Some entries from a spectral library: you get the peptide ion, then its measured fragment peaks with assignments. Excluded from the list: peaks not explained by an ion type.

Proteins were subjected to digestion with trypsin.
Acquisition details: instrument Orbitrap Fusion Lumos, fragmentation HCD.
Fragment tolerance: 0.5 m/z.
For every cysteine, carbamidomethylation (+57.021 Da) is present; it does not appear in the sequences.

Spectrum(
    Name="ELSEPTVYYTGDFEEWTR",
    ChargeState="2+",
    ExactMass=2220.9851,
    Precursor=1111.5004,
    peakList=[
    (175.1, 7, "y1"),
    (215.2, 22, "a2"),
    (225.2, 6, "b2-18"),
    (243.2, 10, "b2"),
    (276.2, 5, "y2"),
    (312.1, 16, "b3-18"),
    (330.2, 10, "b3"),
    (441.3, 11, "b4-18"),
    (459.2, 7, "b4"),
    (462.3, 13, "y3"),
    (591.3, 11, "y4"),
    (639.3, 7, "b6-18"),
    (720.3, 10, "y5"),
    (721.3, 6, "y5 isotope"),
    (738.4, 8, "b7-18"),
    (867.4, 20, "y6"),
    (868.4, 9, "y6 isotope"),
    (873.6, 7, "y14-18^2+"),
    (882.7, 26, "y14^2+"),
    (982.3, 7, "y7"),
    (1039.5, 33, "y8"),
    (1040.5, 20, "y8 isotope"),
    (1140.5, 48, "y9"),
    (1141.5, 33, "y9 isotope"),
    (1303.6, 69, "y10"),
    (1304.6, 50, "y10 isotope"),
    (1466.7, 95, "y11"),
    (1467.7, 100, "y11 isotope"),
    (1565.7, 20, "y12"),
    (1566.7, 17, "y12 isotope"),
    (1666.8, 8, "y13"),
    (1667.8, 9, "y13 isotope"),
    (1763.9, 46, "y14"),
    (1764.9, 53, "y14 isotope")
]
)
Estimated confidence: almost certain